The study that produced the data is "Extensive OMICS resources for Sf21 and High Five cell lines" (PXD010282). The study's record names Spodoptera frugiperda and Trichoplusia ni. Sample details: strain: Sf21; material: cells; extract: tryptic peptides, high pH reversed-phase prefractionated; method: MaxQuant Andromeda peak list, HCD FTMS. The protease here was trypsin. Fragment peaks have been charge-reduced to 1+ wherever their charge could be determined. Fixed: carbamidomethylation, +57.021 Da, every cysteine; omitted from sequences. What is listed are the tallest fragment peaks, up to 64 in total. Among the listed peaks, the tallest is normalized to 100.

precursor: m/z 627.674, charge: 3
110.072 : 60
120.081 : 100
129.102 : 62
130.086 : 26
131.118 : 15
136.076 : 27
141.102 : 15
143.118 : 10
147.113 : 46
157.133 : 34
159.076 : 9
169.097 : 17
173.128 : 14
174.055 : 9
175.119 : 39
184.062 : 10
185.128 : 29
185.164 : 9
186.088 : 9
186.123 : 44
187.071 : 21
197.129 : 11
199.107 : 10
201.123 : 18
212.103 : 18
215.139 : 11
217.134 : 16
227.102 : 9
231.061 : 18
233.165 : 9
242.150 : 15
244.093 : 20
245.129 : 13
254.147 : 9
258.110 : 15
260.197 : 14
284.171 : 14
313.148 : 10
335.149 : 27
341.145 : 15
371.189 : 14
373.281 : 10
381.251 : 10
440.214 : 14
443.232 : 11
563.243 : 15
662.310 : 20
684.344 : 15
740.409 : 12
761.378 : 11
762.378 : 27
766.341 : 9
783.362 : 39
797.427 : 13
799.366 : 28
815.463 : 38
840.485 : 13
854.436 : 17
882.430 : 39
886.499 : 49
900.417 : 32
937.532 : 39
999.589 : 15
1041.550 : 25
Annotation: 129.102 y1-H2O; 130.086 y1-NH3; 147.113 y1; 260.197 y2; 373.281 y3; 815.463 y7; 886.499 y8; 999.589 y9
Candidate sequences:
1) WAGKPENVLAGQQELIK (prob. 90%)
Modified residues: none | Calculated mass: 1880.0156 Da | Share of listed intensity explained: 19% | Backbone bonds with an ion: 6 of 16 | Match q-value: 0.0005 | Order taken from the database: W1-V8, G11-E14